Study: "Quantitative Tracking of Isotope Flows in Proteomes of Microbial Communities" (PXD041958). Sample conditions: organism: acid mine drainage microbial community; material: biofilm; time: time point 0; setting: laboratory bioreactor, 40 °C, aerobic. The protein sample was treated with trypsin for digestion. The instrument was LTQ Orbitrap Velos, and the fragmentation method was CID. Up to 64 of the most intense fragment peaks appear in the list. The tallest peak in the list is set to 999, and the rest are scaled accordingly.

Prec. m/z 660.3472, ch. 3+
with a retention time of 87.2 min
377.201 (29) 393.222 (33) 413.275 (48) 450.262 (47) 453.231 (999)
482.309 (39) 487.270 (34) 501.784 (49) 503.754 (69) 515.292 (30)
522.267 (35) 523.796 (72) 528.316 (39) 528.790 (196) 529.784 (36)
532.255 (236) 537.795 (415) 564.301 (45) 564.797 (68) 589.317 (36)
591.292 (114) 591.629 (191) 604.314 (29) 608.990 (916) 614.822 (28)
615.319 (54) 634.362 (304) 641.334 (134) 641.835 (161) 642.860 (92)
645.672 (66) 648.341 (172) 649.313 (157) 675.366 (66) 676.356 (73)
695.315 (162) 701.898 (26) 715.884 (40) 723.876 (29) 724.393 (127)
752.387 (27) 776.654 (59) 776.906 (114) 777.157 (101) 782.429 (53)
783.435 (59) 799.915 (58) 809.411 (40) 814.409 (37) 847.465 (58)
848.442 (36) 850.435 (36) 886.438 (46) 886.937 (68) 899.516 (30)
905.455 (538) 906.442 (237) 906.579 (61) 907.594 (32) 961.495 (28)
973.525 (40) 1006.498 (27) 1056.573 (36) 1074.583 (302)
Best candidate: EKILFDNLTPLYPMER - very likely
Mods: none; Molecular formula: C91H143N21O26S; Calculated monoisotopic mass: 1978.0234 Da; Precursor error: -1.8 ppm; Explained intensity: 43%; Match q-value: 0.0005; Measured neutral mass: 1978.020 Da; Order not fixed by the main ion series: E1-L8, P10-L11, P13-R16
What each peak is:
ion	m/z
y4+	532.255
y5+	695.315
y7+	905.455
y7++	453.231
y8+	1006.498
y8++	503.754
b8+	973.525
b8++	487.270
b9+	1074.583
b9++	537.795
b11++	642.860
b12++	724.393
b9-H2O+	1056.573
b9-H2O++	528.790
b12-NH3++	715.884